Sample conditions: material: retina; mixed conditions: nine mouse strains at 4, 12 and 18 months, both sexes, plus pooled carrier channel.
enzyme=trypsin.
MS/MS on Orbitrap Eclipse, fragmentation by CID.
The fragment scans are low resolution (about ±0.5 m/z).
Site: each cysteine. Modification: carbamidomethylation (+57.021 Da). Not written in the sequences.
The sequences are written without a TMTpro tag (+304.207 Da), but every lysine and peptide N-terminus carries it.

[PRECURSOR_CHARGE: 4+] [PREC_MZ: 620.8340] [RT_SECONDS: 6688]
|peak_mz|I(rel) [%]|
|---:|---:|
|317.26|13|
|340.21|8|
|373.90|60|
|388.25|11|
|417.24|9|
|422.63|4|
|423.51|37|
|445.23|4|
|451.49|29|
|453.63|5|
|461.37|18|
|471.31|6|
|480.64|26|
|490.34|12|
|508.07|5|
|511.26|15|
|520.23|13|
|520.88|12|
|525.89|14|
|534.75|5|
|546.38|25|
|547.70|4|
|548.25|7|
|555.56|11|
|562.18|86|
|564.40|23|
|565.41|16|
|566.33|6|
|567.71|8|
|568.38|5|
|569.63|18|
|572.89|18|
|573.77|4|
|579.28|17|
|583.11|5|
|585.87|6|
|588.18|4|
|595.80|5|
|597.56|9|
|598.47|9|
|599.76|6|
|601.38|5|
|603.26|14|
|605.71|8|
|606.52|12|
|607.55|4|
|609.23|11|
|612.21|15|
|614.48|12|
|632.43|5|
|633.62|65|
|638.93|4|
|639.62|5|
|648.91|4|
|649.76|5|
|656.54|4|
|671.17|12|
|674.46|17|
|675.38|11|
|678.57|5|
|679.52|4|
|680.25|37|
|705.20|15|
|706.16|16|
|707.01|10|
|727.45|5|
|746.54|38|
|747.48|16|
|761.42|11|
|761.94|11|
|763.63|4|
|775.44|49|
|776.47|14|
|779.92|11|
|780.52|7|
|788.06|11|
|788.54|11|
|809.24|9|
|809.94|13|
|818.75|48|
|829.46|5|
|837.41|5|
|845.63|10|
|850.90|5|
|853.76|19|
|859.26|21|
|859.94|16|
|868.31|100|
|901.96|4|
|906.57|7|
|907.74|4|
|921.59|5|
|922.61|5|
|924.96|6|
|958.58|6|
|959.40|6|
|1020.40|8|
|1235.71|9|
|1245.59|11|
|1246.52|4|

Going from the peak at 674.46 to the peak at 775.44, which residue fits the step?
A residue mass of 101.05, that of threonine (T), matches the observed gap of 100.98.

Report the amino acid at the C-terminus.
Residue: arginine (R).

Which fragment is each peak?
mz,ion
417.24,y3
546.38,y4
674.46,y5
775.44,y6
388.25,y6^2
906.57,y7
1245.59,y10
680.25,y11^2
761.42,y12^2
818.75,y13^2
868.31,y14^2
633.62,b3
746.54,b4
373.90,b4^2
845.63,b5
423.51,b5^2
562.18,b7^2
1235.71,b8
788.06,b11^2
853.76,b12^2
614.48,y10-H2O^2
747.48,b4 isotope
776.47,y6 isotope
907.74,y7 isotope
1246.52,y10 isotope

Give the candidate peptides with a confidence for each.
TNLIVNYLPQNMTQEELR
Posterior probability: 0.99

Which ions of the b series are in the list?
b3, b4, b5, b7, b8, b11 and b12.

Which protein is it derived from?
ELAV-like protein 1 (Elavl1, P70372), residues 20 to 37.

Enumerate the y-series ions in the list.
y3, y4, y5, y6, y7, y10, y11, y12, y13 and y14.